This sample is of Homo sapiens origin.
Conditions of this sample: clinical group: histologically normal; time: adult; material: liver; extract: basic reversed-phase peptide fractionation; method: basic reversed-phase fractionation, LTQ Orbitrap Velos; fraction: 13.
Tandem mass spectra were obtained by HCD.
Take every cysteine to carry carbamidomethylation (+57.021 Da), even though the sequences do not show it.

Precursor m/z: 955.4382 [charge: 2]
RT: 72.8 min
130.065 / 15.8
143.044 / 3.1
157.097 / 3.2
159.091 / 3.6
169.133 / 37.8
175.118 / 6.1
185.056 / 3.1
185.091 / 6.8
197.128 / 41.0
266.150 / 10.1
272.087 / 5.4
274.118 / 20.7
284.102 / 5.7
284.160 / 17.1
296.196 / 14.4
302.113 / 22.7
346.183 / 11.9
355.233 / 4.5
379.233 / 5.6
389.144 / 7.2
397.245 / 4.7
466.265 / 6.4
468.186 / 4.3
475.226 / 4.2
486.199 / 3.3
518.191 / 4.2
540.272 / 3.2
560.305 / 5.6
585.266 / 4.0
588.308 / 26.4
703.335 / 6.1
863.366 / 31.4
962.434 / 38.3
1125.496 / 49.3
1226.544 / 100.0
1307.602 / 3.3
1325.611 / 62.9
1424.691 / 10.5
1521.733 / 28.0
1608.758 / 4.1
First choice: DWSPVVTYVCDLEGNR (prob. 99%)
Theoretical neutral mass: 1908.8676 Da
Mass error: -3.0 ppm
Cleavages seen: 13 of 15
Protein: Nicotinamide N-methyltransferase (NNMT, P40261)
Residues: 106-121
Precursor neutral mass: 1908.862 Da
Order taken from the database: D1-W2, G14-N15
Interpreted peaks: 1226.544 y10; 1325.611 y11; 1125.496 y9; 197.128 internal-PV; 962.434 y8; 169.133 internal-PV-CO; 863.366 y7; 1521.733 y13; 588.308 y5; 302.113 b2; 274.118 a2; 284.160 internal-SPV; 296.196 internal-PVV; 346.183 y3; 1424.691 y12; 266.150 internal-SPV-H2O; 389.144 b3; 185.091 internal-SP; 175.118 y1; 703.335 y6; 284.102 b2-H2O; 560.305 internal-PVVTY; 397.245 internal-PVVT; 468.186 b4-H2O; 475.226 y4; 518.191 internal-CDLE; 1608.758 y14; 585.266 b5; 159.091 imm(W); 486.199 b4; 1307.602 y11-H2O; 157.097 internal-SP-CO